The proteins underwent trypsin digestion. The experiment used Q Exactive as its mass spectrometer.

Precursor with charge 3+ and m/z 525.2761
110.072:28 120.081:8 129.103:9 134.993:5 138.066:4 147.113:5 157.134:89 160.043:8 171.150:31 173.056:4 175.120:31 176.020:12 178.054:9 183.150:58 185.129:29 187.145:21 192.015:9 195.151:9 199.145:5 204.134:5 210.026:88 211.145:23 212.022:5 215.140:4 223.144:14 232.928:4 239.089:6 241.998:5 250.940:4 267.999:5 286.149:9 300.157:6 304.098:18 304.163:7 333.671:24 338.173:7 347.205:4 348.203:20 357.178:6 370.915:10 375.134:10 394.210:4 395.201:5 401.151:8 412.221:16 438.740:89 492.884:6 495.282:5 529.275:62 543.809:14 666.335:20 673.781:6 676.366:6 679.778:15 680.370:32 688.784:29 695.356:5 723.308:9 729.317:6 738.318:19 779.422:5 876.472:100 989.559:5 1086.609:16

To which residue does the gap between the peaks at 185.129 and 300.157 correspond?
The gap equals 115.028 and corresponds to aspartate (D), which has a residue mass of 115.027.

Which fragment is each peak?
y1 175.120, y2 304.163, y5 529.275, y6 666.335, y6++ 333.671, y7 779.422, y8 876.472, y8++ 438.740, y9 989.559, y9++ 495.282, y10 1086.609, y10++ 543.809, y13++ 695.356, b2 185.129, b3 300.157, b4 357.178, y2-H2O 286.149, a2 157.134, DG internal 173.056, PI-CO internal 183.150, PI internal 211.145, DGM internal 304.098, PLH internal 348.203, DGMP internal 401.151, imm H 110.072

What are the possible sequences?
AIDGMPIPLHPGAER
Match probability: 99%

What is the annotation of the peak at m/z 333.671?
The ion at m/z 333.671 is y6++, corresponding to the last 6 residues (HPGAER), charge 2+.

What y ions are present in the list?
y1, y2, y5, y6, y7, y8, y9, y10 and y13.